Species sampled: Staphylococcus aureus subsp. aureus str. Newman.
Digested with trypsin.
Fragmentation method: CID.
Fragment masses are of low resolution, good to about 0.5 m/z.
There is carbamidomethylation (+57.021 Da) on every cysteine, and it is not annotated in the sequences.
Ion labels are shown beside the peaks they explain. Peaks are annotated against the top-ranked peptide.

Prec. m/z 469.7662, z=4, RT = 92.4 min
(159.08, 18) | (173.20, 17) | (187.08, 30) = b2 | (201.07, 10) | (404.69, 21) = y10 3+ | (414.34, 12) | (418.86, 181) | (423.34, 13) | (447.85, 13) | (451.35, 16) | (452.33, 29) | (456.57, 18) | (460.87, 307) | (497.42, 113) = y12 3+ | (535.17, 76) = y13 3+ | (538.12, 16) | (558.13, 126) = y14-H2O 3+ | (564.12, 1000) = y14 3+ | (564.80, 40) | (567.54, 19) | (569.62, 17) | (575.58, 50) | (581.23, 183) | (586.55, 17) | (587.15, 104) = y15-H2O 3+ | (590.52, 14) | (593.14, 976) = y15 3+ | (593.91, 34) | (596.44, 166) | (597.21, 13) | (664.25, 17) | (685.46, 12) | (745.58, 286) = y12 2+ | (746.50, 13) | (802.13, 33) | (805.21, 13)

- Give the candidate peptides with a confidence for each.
  VSSIYDHLVK[+8.0142]EESLIK[+8.0142]
P(correct): 0.99
Alternatives: -

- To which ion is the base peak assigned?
  The signal at m/z 564.12 corresponds to y14 3+, namely the last 14 residues (SIYDHLVKEESLIK), charge 3+.